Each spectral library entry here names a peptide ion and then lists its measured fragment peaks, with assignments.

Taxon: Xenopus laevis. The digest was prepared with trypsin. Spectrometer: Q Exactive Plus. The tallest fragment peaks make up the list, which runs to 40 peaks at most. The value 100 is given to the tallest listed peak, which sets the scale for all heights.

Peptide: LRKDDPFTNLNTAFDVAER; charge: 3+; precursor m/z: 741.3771
175.1188	31	y1
200.1391	15	?
216.0975	23	int TN
217.1333	19	int PF-28
233.1644	58	?
245.1279	13	int PF
261.1592	22	?
299.0615	42	?
348.8557	21	?
359.0279	30	?
365.6972	14	?
375.1976	16	y3
415.0367	12	?
422.7376	15	?
436.7337	16	b7^2
474.2665	67	y4
478.2521	15	b8-18^2
487.2598	13	b8^2
515.3187	27	?
527.2643	13	?
535.2743	12	b9-18^2
535.7689	26	b9-17^2
544.2786	24	b9^2
586.8233	26	?
589.2935	43	y5
592.3110	17	b10-17^2
600.8199	20	b10^2
628.3405	100	b5
736.3620	95	y6
807.3977	80	y7
908.4466	86	y8
1003.5342	23	?
1004.5099	30	?
1005.4690	36	y9-17
1022.4894	96	y9
1087.5574	25	b9
1091.5658	12	?
1135.5723	23	y10
1220.6139	23	?
1249.6211	18	y11
How sure: 99%